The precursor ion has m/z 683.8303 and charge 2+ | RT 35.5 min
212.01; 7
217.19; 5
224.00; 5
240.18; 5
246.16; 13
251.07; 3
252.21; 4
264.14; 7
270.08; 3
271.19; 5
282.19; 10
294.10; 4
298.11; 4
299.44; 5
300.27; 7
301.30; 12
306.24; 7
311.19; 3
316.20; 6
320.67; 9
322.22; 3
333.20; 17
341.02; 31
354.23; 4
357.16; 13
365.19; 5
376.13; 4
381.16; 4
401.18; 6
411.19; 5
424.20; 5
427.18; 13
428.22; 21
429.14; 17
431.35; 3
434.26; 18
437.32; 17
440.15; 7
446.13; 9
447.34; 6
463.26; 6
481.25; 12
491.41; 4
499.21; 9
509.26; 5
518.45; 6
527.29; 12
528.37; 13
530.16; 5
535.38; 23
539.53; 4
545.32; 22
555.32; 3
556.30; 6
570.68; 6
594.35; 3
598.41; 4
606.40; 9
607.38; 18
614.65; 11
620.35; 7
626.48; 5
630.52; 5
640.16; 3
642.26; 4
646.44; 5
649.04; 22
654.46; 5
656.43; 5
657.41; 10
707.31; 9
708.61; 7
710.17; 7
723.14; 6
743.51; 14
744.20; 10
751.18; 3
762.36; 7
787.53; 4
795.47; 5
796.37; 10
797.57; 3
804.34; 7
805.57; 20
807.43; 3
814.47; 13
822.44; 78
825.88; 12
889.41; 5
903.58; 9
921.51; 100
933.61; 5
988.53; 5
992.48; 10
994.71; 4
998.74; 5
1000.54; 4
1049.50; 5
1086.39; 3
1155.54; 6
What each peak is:
246.16  y2 +AR
333.20  y3 +S
434.26  y4 +T
535.38  y5 +T
606.40  y6 +A
707.31  y7 +T
822.44  y8 +D
921.51  y9 +V
992.48  y10 +A
1049.50  y11 +G
217.19  b2 +ES
446.13  b5 +TGA
545.32  b6 +V
316.20  y3-NH3
903.58  y9-H2O
357.16  b4-H2O
428.22  b5-H2O
527.29  b6-H2O
642.26  b7-H2O
814.47  b9-H2O
Proposed peptides:
1. ESTGAVDTATTSAR: confident, 99%
Elemental formula: C53H91N17O25 | Calculated monoisotopic mass: 1365.6372 Da | Precursor error: +6.5 ppm | Bond coverage: 11 of 13 | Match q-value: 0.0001 | Observed mass: 1365.646 Da

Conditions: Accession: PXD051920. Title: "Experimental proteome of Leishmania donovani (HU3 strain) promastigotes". Derived from Leishmania donovani. Conditions of this sample: strain: HU3; material: promastigote cells; time: mid-logarithmic growth phase; medium: RPMI with 10% fetal bovine serum and hemin. Digested with trypsin. The spectra were recorded on LTQ Orbitrap Velos. Low-resolution MS/MS; allow 0.5 m/z on fragment masses.